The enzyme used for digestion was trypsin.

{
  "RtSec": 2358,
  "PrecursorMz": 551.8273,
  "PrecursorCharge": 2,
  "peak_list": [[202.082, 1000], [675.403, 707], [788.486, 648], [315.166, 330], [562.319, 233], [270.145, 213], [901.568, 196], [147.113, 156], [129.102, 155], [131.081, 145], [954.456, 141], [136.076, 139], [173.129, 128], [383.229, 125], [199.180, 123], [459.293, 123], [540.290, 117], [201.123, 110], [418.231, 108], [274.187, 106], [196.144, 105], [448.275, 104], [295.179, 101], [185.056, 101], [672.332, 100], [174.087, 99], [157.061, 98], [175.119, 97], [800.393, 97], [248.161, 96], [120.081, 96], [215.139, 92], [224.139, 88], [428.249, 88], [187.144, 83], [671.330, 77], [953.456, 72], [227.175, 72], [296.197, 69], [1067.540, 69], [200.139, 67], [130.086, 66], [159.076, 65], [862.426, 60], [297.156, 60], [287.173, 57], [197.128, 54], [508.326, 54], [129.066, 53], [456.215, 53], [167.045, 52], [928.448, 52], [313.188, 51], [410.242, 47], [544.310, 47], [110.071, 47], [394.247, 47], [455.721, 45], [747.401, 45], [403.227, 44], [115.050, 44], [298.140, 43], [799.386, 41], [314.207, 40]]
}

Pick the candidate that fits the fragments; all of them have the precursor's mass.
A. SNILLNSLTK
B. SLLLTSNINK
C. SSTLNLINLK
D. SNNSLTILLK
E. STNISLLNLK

Answer: A
Match counts for b and y ions: 10 for A, 3 for B, 1 for C, 3 for D and 1 for E.

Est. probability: 0.99
Peaks accounted for: 147.113 y1+ | 248.161 y2+ | 448.275 y4+ | 562.319 y5+ | 675.403 y6+ | 788.486 y7+ | 901.568 y8+ | 202.082 b2+ | 315.166 b3+ | 428.249 b4+ | 129.102 y1-H2O+ | 130.086 y1-NH3+ | 544.310 y5-H2O+ | 185.056 b2-NH3+ | 297.156 b3-H2O+ | 298.140 b3-NH3+ | 410.242 b4-H2O+ | 174.087 a2+ | 287.173 a3+ | 173.129 int(SL-CO) | 187.144 int(LT-CO) | 197.128 int(LT-H2O) | 199.180 int(IL-CO) | 201.123 int(SL) | 215.139 int(LT) | 227.175 int(IL)